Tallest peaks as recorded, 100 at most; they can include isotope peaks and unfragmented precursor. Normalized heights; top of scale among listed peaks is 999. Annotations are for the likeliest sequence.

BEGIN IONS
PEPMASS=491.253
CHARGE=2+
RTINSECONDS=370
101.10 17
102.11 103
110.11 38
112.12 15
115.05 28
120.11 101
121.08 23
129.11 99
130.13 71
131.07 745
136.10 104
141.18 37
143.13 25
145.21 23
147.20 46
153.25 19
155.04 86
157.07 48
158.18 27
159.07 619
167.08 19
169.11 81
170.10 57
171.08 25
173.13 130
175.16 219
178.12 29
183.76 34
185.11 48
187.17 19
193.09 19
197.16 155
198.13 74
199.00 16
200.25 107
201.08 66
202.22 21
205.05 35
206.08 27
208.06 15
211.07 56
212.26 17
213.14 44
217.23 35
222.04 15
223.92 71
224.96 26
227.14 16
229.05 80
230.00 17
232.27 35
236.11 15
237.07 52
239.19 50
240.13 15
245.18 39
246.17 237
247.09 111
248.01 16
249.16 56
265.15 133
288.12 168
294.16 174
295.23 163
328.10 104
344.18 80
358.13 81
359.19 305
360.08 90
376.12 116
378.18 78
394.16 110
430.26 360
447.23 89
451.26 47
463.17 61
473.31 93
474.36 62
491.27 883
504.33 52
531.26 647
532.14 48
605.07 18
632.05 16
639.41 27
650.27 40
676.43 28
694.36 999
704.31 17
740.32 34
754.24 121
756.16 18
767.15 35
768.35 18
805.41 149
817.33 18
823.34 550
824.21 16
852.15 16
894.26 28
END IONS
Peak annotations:
- 175.16: y1 +R
- 246.17: y2 +A
- 359.19: y3 +L
- 430.26: y4 +A
- 531.26: y5 +T
- 694.36: y6 +Y
- 823.34: y7 +E
- 159.07: b2 +SA
- 288.12: b3 +E
- 451.26: b4 +Y
- 157.07: y1-H2O
- 676.43: y6-H2O
- 805.41: y7-H2O
- 141.18: b2-H2O
- 131.07: a2
- 136.10: Imm-Y
- 360.08: y3 isotope
- 532.14: y5 isotope
- 824.21: y7 isotope
Candidates: {"SAEYTALAR": 0.99}
Modifications: none
Elemental formula: C42H68N12O15
Calculated mass: 980.4927 Da
Matched intensity: 51%
Bond coverage: 7 of 8
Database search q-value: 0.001
Precursor neutral mass: 980.491 Da
Stretches of unproven order: S1-A2

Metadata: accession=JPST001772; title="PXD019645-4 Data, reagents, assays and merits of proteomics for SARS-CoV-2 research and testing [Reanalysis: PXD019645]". Digestion: trypsin. MS instrument: Orbitrap Fusion Lumos. Fragment m/z values are accurate only to about 0.5.